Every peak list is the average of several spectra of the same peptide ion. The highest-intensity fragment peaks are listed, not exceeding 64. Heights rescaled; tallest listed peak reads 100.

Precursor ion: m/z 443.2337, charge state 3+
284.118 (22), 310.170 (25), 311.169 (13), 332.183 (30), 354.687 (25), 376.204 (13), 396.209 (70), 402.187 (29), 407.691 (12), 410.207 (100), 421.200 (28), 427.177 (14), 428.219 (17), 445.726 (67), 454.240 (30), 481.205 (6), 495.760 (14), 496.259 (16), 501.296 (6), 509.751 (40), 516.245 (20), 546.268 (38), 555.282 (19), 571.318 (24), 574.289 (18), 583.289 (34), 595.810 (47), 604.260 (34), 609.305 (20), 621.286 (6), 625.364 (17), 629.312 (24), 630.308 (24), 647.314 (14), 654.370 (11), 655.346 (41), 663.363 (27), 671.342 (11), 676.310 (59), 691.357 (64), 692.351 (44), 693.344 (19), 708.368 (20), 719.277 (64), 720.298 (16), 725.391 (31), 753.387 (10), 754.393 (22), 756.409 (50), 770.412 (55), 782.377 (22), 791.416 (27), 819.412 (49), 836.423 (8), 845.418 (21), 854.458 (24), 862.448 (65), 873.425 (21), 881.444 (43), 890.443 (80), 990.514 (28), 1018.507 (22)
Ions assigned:
310.170	y2
376.204	b3-NH3
410.207	b7 2+
421.200	y3-NH3
445.726	b8 2+
509.751	b9 2+
546.268	y9 2+
595.810	y10 2+
663.363	a6
691.357	b6
692.351	b6 13C
693.344	b6 13C2
791.416	a7
819.412	b7
862.448	a8
873.425	b8-NH3
890.443	b8
990.514	a9
1018.507	b9
Proposed peptides:
#1 HVRPSNQAQYK 99%
PTMs: none
Calculated monoisotopic mass: 1326.6793 Da
Backbone bonds with an ion: 6 of 10

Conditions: Source species: Zea mays. The spectra were recorded with CID fragmentation.